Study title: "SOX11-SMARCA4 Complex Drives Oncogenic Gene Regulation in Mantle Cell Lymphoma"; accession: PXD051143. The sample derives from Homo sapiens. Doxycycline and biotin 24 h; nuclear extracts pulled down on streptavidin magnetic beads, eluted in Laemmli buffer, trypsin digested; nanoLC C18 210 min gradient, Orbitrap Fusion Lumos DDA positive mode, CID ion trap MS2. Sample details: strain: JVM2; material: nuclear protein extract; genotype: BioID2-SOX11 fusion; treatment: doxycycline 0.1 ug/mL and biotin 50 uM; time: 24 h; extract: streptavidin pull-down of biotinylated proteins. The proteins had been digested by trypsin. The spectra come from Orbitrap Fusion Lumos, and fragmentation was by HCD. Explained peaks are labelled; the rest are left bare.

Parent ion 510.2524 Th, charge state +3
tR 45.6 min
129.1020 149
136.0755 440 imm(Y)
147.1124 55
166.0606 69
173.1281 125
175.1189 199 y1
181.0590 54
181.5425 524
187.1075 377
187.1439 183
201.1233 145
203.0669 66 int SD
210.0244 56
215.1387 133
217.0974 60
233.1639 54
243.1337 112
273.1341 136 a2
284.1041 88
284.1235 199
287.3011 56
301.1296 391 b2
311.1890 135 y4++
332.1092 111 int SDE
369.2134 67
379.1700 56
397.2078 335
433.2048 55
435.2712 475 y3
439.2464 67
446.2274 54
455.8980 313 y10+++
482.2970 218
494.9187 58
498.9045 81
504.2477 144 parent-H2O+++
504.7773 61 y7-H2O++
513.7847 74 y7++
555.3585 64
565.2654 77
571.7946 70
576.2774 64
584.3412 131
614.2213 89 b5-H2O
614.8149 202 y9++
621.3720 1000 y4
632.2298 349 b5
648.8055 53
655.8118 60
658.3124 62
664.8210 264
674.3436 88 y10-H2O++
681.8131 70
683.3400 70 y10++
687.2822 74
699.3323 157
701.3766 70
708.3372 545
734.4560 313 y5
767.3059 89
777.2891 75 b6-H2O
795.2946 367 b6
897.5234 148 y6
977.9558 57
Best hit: YHSDEYIK[Carboxymethyl]FLR
Match probability: 75%
Measured neutral mass: 1527.735 Da